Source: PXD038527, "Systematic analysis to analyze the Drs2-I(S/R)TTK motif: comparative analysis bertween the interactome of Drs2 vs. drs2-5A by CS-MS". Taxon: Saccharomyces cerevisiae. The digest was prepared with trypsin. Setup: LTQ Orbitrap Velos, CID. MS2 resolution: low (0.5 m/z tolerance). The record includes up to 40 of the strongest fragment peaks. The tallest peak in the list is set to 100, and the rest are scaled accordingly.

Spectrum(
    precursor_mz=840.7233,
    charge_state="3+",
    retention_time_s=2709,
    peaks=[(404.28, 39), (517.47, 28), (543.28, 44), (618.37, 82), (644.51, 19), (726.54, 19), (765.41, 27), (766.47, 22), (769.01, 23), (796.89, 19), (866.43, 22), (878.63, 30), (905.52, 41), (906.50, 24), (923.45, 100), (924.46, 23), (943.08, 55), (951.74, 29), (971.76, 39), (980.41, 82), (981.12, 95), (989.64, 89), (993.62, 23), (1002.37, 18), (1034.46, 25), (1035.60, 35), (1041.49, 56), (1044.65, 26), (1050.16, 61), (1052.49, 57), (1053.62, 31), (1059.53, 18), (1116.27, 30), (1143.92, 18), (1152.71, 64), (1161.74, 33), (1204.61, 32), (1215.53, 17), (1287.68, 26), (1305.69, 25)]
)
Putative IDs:
1. VVSEQPNSSLYTYEGTM(+15.99)TLNDR (0.99)
Calculated monoisotopic mass: 2519.1486 Da | Mass error: -0.2 ppm | Bond coverage: 14 of 21 | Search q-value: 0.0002 | Organism: Saccharomyces cerevisiae | Neutral mass: 2519.148 Da | Order taken from the database: S3-Q5, P6-S9, D21-R22
Peaks accounted for:
404.28 y3+
517.47 y4+
543.28 b5+
618.37 y5+
644.51 b12-H2O++
765.41 y6+
796.89 y13++
866.43 y7+
878.63 b16++
923.45 y8+
924.46 y8+ isotope
943.08 b17-H2O++
989.64 y17++
993.62 b18-H2O++
1002.37 b18++
1034.46 y9-H2O+
1041.49 b10+
1044.65 y18-H2O++
1050.16 b19-H2O++
1052.49 y9+
1116.27 b20++
1161.74 y20++
1204.61 b11+
1215.53 y10+
1287.68 b12-H2O+
1305.69 b12+